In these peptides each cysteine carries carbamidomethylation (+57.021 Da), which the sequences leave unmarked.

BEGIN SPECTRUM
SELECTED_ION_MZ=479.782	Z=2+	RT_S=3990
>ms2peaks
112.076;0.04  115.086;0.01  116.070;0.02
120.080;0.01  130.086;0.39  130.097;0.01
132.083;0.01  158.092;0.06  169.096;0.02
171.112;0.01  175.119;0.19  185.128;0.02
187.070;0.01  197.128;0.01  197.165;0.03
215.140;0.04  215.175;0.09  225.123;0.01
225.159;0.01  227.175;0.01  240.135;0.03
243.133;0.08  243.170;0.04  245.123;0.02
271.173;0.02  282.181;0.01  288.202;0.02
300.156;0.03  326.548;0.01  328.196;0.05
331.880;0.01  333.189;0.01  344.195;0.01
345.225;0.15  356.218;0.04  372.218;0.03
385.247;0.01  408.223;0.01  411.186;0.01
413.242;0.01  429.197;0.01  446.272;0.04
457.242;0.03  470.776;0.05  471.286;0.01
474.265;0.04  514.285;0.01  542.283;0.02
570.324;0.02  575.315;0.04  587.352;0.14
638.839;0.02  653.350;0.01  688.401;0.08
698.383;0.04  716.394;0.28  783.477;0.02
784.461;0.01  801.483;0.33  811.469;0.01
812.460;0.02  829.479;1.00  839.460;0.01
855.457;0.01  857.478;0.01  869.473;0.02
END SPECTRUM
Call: [Dimethyl]-TIEIEGLR
Assignment confidence: 90%
Runners-up: none
Calculated mass: 957.5495 Da
Explained intensity: 74%
Cleavages seen: 7 of 7
Observed mass: 957.549 Da
Residues the ladder does not order: none
What each peak is:
ion	m/z
y1	175.12
y2	288.20
y3	345.23
y4	474.27
y5	587.35
y6	716.39
y7	829.48
b1	130.09
b2	243.17
y1-17	158.09
y3-17	328.20
y4-17	457.24
y5-17	570.32
y6-18	698.38
y7-18	811.47
y7-17	812.46
b2-18	225.16
b6-18	653.35
a2	215.18
prec-18(2+)	470.78
int(GL)	171.11
int(EG)	187.07
int(IE-28)	215.14
int(IE-18)	225.12
int(IE)	243.13
int(IEG)	300.16
int(IEI)	356.22
int(IEGL)	413.24
int(EIEG)	429.20

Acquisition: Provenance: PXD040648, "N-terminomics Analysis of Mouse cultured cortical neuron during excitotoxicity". Taxon: Mus musculus. The study asks which neuronal proteins are proteolytically processed during glutamate-induced excitotoxicity, using N-terminomics (TAILS) on cultured mouse cortical neurons. Untreated neurons and neurons treated with 100 µM glutamate, with or without 20 µM calpeptin, for 30 or 240 min were differentially dimethyl-labelled and combined 1:1, in three biological replicates. These runs appear to be fractions of a calpeptin plus glutamate, 240 min, replicate 3 mix. Sample conditions: strain: C57BL/6; material: primary cortical neurons (embryonic, 7 days in vitro); medium: neurobasal medium with B27; extract: N-terminal peptide enrichment (TAILS); fraction: fraction 1. Proteins were cut into peptides with trypsin. MS2 spectra: HCD, acquired on LTQ Orbitrap.